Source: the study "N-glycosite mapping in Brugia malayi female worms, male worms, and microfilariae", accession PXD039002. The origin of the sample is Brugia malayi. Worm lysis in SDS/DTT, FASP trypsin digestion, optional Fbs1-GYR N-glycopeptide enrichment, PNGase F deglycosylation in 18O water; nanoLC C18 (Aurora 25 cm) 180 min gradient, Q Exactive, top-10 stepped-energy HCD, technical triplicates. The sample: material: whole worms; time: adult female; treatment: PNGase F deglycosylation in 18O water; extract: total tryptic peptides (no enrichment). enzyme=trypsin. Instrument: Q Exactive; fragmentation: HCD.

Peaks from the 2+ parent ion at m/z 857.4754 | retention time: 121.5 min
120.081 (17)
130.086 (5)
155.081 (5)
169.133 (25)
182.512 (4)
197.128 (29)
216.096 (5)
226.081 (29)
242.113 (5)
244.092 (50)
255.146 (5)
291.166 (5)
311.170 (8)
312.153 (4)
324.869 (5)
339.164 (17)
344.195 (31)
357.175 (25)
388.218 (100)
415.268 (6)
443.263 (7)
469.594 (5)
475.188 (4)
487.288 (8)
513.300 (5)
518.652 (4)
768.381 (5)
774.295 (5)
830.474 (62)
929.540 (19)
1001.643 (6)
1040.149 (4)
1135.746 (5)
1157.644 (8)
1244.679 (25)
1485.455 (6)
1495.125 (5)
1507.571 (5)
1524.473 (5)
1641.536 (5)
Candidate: ENLLSDIVPVFVPGSK
Conf.: firm
Modified residues: none
Elemental formula: C79H128N18O24
Mass error: +0.8 ppm
Matched intensity: 84%
Bonds covered: 9 of 15
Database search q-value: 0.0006
From protein: acetyl-CoA C-acyltransferase (Bm1745, A0A0H5SPD2)
Protein positions: 300-315
Observed mass: 1712.936 Da
Order not shown by the fragments: E1-N2, D6-I7, P9-F11, G14-K16
Peak assignments:
120.081 (17) [imm F]
130.086 (5) [y1-NH3]
155.081 (5) [internal-PG]
169.133 (25) [internal-VP-CO]
182.512 (4) [n/a]
197.128 (29) [internal-VP]
216.096 (5) [a2]
226.081 (29) [b2-H2O]
242.113 (5) [internal-PGS]
244.092 (50) [b2]
255.146 (5) [n/a]
291.166 (5) [y3]
311.170 (8) [n/a]
312.153 (4) [n/a]
324.869 (5) [n/a]
339.164 (17) [b3-H2O]
344.195 (31) [internal-PVF]
357.175 (25) [b3]
388.218 (100) [y4]
415.268 (6) [n/a]
443.263 (7) [internal-VPVF]
469.594 (5) [n/a]
475.188 (4) [n/a]
487.288 (8) [y5]
513.300 (5) [y10-NH3++]
518.652 (4) [n/a]
768.381 (5) [b7-NH3]
774.295 (5) [n/a]
830.474 (62) [y8]
929.540 (19) [y9]
1001.643 (6) [n/a]
1040.149 (4) [n/a]
1135.746 (5) [n/a]
1157.644 (8) [y11]
1244.679 (25) [y12]
1485.455 (6) [n/a]
1495.125 (5) [n/a]
1507.571 (5) [n/a]
1524.473 (5) [n/a]
1641.536 (5) [n/a]